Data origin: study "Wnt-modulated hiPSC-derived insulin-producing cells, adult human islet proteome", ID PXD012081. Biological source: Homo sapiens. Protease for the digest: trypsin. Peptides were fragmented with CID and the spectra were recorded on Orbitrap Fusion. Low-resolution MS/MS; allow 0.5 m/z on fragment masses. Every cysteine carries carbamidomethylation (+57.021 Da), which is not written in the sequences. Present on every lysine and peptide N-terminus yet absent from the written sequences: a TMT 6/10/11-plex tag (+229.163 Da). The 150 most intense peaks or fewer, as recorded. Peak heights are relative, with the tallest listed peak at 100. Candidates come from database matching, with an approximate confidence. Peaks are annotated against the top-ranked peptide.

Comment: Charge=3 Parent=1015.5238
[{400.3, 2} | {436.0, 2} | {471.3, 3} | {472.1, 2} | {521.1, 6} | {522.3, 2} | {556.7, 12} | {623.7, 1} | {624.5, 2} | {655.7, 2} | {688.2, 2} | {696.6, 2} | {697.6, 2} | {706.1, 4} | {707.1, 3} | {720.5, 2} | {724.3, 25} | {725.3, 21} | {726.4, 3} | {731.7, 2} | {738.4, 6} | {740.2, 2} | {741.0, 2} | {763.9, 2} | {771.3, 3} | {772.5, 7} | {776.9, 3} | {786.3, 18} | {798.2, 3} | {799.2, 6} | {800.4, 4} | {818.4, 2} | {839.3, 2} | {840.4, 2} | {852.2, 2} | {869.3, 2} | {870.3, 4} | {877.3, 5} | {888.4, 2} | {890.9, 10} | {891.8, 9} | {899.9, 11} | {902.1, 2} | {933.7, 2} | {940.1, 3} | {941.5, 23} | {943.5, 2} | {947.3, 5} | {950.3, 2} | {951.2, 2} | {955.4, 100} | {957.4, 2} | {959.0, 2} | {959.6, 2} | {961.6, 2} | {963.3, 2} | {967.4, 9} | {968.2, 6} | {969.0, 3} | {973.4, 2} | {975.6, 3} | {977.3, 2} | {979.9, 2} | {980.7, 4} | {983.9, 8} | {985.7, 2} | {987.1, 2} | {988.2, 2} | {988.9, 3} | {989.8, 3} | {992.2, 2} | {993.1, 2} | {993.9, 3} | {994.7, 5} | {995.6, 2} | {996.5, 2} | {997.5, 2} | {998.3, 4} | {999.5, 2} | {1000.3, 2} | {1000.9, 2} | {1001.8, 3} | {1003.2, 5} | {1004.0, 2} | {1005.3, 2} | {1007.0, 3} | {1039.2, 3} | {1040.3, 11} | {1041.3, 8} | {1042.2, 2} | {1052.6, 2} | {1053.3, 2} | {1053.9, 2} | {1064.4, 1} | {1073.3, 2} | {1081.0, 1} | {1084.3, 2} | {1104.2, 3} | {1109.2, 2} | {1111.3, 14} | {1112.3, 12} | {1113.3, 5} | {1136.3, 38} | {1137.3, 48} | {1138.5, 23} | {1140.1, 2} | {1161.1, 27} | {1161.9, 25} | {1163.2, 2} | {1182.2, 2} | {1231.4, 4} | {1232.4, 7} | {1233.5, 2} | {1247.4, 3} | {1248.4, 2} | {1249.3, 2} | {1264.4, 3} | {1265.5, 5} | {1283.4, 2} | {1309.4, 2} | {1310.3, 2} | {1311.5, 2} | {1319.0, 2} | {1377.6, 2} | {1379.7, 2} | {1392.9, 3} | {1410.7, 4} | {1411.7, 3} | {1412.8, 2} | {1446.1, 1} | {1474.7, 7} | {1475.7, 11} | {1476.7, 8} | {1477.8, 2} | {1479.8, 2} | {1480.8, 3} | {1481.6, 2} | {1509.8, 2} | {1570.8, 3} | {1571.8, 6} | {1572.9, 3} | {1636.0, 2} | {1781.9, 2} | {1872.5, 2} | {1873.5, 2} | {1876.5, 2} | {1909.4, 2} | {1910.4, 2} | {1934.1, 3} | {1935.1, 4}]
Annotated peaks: b9^2+ 556.7 | y6 724.3 | b13^2+ 786.3 | b5 799.2 | b5 M+1 800.4 | y7 839.3 | b6 870.3 | b15^2+ 890.9 | b7 941.5 | b16^2+ 955.4 | y17^2+ 967.4 | b8 1040.3 | b8 M+1 1041.3 | b9 1111.3 | b9 M+1 1112.3 | y10 1136.3 | b20^2+ 1161.1 | y11 1264.4 | b12 1410.7 | b12 M+1 1411.7 | y13 1474.7 | b13 1570.8
Suggested sequence: RANNNAAVAPTTCPLQPVTDPFAFSR (prob. 0.99)
Modifications: only the fixed ones
Elemental formula: C130[13C]4H211N38[15N]O40S
Theoretical neutral mass: 3043.5501 Da
Precursor mass error: -0.2 ppm
Bond coverage: 11 of 25
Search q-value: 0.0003
Species: Homo sapiens
Measured neutral mass: 3043.550 Da